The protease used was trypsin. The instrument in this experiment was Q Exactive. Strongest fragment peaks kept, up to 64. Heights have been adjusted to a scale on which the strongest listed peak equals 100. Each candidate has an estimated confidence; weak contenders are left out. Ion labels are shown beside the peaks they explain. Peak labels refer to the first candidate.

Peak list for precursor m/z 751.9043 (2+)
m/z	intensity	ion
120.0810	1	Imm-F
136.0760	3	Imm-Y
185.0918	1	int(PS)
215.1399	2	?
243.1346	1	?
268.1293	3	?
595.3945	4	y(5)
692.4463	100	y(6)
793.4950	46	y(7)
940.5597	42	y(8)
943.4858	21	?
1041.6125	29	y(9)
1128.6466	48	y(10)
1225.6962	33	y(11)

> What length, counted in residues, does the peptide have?
Residue count: 14.

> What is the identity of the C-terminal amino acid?
The residue is arginine (R).

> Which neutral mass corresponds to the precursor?
The calculation (m/z − 1.00728) × 2 returns 1501.794 Da.

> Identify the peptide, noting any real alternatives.
GGYPSTFTPPPLLR (confidence 0.99)

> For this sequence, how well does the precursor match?
The computed m/z is 751.9037; the error is therefore +0.8 ppm.